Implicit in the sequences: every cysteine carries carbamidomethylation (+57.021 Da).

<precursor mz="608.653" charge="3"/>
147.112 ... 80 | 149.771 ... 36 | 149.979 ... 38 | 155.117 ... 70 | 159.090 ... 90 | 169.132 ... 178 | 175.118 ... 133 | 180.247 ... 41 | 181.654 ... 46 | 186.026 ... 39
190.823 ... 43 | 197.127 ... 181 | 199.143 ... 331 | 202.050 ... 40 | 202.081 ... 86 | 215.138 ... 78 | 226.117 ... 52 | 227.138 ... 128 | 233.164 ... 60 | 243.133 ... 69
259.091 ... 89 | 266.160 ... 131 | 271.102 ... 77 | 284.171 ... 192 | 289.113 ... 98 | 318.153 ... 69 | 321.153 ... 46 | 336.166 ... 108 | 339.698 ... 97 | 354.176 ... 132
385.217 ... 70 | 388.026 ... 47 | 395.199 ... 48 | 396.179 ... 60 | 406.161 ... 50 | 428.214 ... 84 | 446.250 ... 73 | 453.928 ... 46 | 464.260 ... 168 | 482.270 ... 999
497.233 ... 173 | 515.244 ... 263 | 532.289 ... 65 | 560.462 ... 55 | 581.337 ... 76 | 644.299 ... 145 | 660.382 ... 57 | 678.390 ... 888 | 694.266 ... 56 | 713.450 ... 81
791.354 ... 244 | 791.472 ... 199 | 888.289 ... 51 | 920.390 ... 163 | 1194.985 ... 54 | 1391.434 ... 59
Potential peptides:
1) [Delta:H(2)C(2)]-TVSNSFEEILPVPTHK (highly likely)
Cleavages seen: 12 of 15
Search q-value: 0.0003
Organism: Flavobacterium johnsoniae
Measured neutral mass: 1822.937 Da
Assignments:
* 147.112 = y1
* 284.171 = y2
* 385.217 = y3
* 482.270 = y4
* 581.337 = y5
* 678.390 = y6
* 339.698 = y6++
* 791.472 = y7
* 227.138 = b2
* 428.214 = b4
* 515.244 = b5
* 791.354 = b7
* 920.390 = b8
* 266.160 = y2-H2O
* 464.260 = y4-H2O
* 660.382 = y6-H2O
* 497.233 = b5-H2O
* 644.299 = b6-H2O
* 199.143 = a2
* 169.132 = int(PV-CO)
* 197.127 = int(PV)
* 202.081 = int(SN)
* 215.138 = int(EI-CO)
* 243.133 = int(EI)
* 259.091 = int(EE)
* 271.102 = int(SNS-H2O)
* 289.113 = int(SNS)
* 318.153 = int(PTH-H2O)
* 336.166 = int(PTH)
* 406.161 = int(FEE)
* 532.289 = int(PVPTH)

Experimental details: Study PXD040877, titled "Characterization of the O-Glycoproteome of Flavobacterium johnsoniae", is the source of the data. This sample is of Flavobacterium johnsoniae UW101 origin. The sample: strain: UW101; material: soluble fraction; extract: SDS-PAGE gel bands, trypsin digest. Protease: trypsin. Acquired on Orbitrap Fusion Lumos.